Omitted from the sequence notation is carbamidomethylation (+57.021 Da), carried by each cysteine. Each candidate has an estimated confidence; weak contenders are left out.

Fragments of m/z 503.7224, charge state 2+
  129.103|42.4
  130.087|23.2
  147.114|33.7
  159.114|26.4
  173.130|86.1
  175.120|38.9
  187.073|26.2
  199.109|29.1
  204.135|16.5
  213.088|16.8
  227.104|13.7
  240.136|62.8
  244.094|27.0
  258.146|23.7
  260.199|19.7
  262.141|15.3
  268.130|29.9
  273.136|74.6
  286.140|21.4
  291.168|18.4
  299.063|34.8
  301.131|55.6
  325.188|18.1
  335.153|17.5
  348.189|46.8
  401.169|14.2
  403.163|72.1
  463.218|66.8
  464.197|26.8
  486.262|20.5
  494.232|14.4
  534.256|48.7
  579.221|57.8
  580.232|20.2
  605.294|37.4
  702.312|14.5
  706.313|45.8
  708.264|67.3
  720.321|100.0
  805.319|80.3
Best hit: HYPDMTDK
Reliability: firm
Other candidates: none found
Modifications: none | Monoisotopic mass: 1005.4226 Da | Precursor error: +7.6 ppm | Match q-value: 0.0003 | Order taken from the database: H1-Y2, P3-D4, M5-T6
Fragment assignments: 129.103 [y_1-H2O]; 130.087 [y_1-NH3]; 147.114 [y_1]; 262.141 [y_2]; 273.136 [a_2]; 301.131 [b_2]; 494.232 [y_4]; 706.313 [y_6]

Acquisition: In terms of species, the sample is from Arabidopsis thaliana. Sample details: strain: Col-0; genotype: wild type; material: seedlings (cotyledons); treatment: lincomycin; time: 6 days after sowing; extract: soluble protein fraction. The proteins underwent trypsin digestion. Spectra from Q Exactive.